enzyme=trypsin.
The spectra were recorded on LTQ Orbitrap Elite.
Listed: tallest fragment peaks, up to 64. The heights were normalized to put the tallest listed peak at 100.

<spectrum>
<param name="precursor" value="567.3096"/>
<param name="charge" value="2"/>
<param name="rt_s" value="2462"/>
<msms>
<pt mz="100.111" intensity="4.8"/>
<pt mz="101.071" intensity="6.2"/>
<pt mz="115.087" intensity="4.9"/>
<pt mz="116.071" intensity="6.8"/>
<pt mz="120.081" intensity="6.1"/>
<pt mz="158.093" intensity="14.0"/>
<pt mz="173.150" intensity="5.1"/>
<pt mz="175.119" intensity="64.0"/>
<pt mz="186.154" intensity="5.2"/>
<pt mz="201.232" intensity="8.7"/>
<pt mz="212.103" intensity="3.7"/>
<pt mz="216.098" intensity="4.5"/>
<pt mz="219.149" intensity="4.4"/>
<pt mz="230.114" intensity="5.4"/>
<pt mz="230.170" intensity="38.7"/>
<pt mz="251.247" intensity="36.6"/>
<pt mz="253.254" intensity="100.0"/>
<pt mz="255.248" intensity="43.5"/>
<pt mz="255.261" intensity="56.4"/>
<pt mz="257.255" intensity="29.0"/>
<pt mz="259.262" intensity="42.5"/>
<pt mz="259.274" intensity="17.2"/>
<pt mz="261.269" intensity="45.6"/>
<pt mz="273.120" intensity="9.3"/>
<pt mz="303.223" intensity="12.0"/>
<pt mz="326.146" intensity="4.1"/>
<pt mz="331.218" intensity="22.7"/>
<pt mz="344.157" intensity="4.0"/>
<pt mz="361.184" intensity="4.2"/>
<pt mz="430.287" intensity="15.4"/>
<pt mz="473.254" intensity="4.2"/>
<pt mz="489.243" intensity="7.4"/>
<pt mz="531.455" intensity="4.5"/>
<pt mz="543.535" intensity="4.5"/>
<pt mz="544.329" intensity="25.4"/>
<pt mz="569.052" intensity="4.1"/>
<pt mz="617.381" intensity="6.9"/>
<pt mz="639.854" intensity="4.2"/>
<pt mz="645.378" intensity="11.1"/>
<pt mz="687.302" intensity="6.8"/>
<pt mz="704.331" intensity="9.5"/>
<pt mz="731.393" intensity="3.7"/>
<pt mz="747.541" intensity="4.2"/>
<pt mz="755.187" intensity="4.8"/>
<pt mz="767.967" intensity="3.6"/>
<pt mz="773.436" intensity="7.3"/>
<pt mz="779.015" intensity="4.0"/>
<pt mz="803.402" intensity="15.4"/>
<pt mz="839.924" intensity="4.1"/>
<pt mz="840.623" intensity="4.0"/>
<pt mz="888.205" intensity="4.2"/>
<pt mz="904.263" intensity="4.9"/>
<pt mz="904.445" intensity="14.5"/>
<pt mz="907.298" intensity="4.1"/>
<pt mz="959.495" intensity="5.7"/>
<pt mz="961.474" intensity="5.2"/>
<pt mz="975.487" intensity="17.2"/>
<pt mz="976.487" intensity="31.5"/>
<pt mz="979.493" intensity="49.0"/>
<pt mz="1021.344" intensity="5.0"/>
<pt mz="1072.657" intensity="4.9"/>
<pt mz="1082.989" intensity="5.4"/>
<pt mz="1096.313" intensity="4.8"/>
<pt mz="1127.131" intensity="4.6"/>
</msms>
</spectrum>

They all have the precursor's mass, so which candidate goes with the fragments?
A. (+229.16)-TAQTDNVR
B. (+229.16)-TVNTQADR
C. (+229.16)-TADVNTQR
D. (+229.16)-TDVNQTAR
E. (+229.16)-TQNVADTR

(+229.16)-TVNTQADR, option B.

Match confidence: almost certain
Peaks accounted for: imm(Q) 101.071; y1-NH3 158.093; y1 175.119; intact tag 230.170; y2-NH3 273.120; a1 303.223; b1 331.218; y3-NH3 344.157; y3 361.184; b2 430.287; y4 489.243; b3 544.329; a4 617.381; b4 645.378; y6-NH3 687.302; y6 704.331; b5 773.436; y7 803.402; b7 959.495